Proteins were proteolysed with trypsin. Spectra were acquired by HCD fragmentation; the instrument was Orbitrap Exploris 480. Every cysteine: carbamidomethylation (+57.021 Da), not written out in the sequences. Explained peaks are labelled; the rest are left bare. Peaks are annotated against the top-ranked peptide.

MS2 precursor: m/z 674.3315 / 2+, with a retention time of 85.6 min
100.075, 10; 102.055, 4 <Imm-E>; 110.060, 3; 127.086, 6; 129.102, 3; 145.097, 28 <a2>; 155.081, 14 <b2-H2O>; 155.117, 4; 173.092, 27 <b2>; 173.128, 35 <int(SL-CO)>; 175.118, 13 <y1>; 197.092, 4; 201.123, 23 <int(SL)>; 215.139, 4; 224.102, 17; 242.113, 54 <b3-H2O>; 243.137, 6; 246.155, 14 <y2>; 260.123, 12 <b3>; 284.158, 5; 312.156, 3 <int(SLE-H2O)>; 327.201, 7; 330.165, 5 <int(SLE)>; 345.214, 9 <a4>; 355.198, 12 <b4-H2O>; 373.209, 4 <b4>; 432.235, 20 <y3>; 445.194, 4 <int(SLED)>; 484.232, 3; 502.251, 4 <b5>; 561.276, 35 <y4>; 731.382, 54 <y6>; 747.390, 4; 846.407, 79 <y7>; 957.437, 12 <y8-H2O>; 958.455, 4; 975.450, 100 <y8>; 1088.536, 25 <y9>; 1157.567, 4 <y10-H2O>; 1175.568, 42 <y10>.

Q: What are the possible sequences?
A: ATSLEDGIEWAR
Assignment confidence: almost certain

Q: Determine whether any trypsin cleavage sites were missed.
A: Count: 0.

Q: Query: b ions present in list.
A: b2, b3, b4 and b5.